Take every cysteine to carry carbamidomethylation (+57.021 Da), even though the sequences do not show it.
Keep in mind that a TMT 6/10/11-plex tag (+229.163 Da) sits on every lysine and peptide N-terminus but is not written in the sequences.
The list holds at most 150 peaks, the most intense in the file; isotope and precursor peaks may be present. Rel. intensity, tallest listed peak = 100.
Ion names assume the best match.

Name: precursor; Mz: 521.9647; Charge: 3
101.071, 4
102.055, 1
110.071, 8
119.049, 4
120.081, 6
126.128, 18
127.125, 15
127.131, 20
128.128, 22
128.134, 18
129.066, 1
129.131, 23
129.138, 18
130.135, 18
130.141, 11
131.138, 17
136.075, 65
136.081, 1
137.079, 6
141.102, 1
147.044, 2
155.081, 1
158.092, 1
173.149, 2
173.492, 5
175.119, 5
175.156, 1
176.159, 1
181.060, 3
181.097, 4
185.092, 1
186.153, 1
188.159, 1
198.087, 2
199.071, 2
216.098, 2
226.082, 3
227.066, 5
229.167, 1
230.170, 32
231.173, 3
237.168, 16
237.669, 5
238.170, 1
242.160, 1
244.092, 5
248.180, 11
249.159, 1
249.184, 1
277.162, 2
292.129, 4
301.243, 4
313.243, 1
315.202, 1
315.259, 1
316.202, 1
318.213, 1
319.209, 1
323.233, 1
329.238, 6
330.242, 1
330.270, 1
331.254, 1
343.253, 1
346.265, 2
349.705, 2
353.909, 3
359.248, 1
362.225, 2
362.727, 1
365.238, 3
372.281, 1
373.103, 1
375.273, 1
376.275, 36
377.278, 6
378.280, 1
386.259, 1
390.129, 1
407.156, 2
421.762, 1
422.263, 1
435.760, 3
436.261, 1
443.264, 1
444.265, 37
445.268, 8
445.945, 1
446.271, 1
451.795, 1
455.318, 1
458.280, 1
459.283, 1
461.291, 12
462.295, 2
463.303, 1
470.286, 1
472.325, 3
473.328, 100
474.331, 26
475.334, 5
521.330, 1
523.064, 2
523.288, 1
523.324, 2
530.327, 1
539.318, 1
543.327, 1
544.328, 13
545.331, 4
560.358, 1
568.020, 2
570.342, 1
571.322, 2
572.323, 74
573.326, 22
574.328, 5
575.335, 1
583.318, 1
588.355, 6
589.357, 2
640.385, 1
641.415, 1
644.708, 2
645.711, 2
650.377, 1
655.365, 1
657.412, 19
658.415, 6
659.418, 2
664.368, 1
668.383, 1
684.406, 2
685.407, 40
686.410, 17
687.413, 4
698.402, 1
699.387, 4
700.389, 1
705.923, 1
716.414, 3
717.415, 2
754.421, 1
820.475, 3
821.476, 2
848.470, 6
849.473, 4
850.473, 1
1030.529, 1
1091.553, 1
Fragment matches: 376.275 y(1); 473.328 y(2); 237.168 y(2)^2+; 588.355 y(3); 716.414 y(4); 329.238 b(1); 444.265 b(2); 572.323 b(3); 685.407 b(4); 848.470 b(5); 1091.553 b(7); 359.248 y(1)-NH3; 455.318 y(2)-H2O; 570.342 y(3)-H2O; 571.322 y(3)-NH3; 698.402 y(4)-H2O; 699.387 y(4)-NH3; 349.705 y(4)-H2O^2+; 668.383 b(4)-NH3; 301.243 a(1); 544.328 a(3); 657.412 a(4); 820.475 a(5); 216.098 internal-DQ-CO; 244.092 internal-DQ; 292.129 internal-YQ; 407.156 internal-YQD; 101.071 imm(Q); 136.075 imm(Y); 230.170 cleaved tag; 126.128 tag reporter; 127.125 tag reporter; 127.131 tag reporter; 128.128 tag reporter; 128.134 tag reporter; 129.131 tag reporter; 129.138 tag reporter; 130.135 tag reporter; 130.141 tag reporter; 131.138 tag reporter; 137.079 imm(Y) M+1; 231.173 cleaved tag M+1; 237.669 y(2)^2+ M+1; 238.170 y(2)^2+ M+2; 330.242 b(1) M+1; 377.278 y(1) M+1; 378.280 y(1) M+2; 445.268 b(2) M+1; 446.271 b(2) M+2; 474.331 y(2) M+1; 475.334 y(2) M+2; 545.331 a(3) M+1; 573.326 b(3) M+1; 574.328 b(3) M+2; 575.335 b(3) M+3; 589.357 y(3) M+1; 658.415 a(4) M+1; 659.418 a(4) M+2; 686.410 b(4) M+1; 687.413 b(4) M+2; 700.389 y(4)-NH3 M+1; 717.415 y(4) M+1; 821.476 a(5) M+1; 849.473 b(5) M+1; 850.473 b(5) M+2
Call: VDQLYQDPK (confidence 99%)
Monoisotopic mass: 1562.8710 Da
Precursor error: +0.8 ppm
Precursor neutral mass: 1562.872 Da

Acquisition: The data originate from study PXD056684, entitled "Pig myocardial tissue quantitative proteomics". Sample: Sus scrofa domesticus. Recorded for this sample: strain: Large White; material: myocardial tissue. Digestion: trypsin. Spectra from Orbitrap Fusion, fragmentation method HCD.